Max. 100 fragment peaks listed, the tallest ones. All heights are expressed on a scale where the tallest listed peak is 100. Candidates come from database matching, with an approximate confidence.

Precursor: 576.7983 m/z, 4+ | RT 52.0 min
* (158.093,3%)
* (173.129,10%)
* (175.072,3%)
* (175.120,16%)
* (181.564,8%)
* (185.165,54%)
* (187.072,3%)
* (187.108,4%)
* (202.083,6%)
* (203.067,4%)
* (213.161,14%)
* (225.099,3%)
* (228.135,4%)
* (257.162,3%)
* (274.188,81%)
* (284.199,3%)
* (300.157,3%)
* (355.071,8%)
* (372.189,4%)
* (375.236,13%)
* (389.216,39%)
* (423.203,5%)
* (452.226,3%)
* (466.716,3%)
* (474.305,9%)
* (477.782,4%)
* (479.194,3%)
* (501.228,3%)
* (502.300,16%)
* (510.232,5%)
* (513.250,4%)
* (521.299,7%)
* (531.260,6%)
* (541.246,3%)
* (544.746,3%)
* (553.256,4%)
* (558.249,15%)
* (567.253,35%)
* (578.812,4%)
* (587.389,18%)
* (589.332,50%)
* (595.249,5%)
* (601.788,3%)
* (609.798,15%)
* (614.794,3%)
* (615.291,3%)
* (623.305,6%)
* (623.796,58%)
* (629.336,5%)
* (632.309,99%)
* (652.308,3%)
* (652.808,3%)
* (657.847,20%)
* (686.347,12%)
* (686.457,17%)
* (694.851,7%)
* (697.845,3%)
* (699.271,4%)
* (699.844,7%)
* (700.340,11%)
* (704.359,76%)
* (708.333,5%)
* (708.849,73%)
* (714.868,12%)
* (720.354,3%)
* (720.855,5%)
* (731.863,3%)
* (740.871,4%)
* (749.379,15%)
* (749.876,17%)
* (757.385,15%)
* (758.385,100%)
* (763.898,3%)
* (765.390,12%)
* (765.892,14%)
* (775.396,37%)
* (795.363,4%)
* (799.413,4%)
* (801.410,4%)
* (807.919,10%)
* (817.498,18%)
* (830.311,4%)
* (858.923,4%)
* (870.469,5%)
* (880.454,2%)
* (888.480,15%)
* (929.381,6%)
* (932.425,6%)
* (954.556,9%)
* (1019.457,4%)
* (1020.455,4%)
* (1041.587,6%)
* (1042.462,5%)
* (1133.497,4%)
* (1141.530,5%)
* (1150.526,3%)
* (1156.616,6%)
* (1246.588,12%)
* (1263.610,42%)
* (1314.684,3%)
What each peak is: 175.12 y1+ | 274.19 y2+ | 389.22 y3+ | 502.30 y4+ | 589.33 y5+ | 704.36 y6+ | 775.40 y7+ | 888.48 y8+ | 228.14 b2+ | 595.25 b5+ | 708.33 b6+ | 795.36 b7+ | 932.43 b8+ | 466.72 b8++ | 1019.46 b9+ | 510.23 b9++ | 1133.50 b10+ | 567.25 b10++ | 1246.59 b11+ | 623.80 b11++ | 708.85 b12++ | 765.39 b13++ | 158.09 y1-NH3+ | 257.16 y2-NH3+ | 372.19 y3-NH3+ | 686.35 y6-H2O+ | 757.39 y7-H2O+ | 870.47 y8-H2O+ | 501.23 b9-H2O++ | 558.25 b10-H2O++ | 614.79 b11-H2O++ | 699.84 b12-H2O++ | 700.34 b12-NH3++ | 175.07 int(DS-CO) | 187.07 int(AD) | 202.08 int(SN) | 203.07 int(DS) | 225.10 int(SH) | 284.20 int(LK[Acetyl]) | 300.16 int(LAD) | 452.23 int(HSNL) | 615.29 b11-H2O++ isotope | 765.89 b13++ isotope | 1020.46 b9+ isotope
Hits:
1. INDHDLSHSNLK[Acetyl]LADSIDVR (prob. 0.99)
Modified residues: acetylation on K12; Elemental formula: C97H158N30O35; Calculated monoisotopic mass: 2303.1506 Da; Error: +5.9 ppm; Share of listed intensity explained: 51%; Bonds covered: 16 of 19; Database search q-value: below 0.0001; Organism: Saccharomyces cerevisiae; Neutral mass: 2303.164 Da; Residues the ladder does not order: I1-N2, D3-D5

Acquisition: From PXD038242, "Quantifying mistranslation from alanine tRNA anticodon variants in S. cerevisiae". Organism(s): Saccharomyces cerevisiae. Recorded for this sample: material: cells; medium: medium lacking leucine and uracil. The protein sample was treated with trypsin for digestion. Fragmentation was carried out by HCD, with Orbitrap Eclipse as the instrument.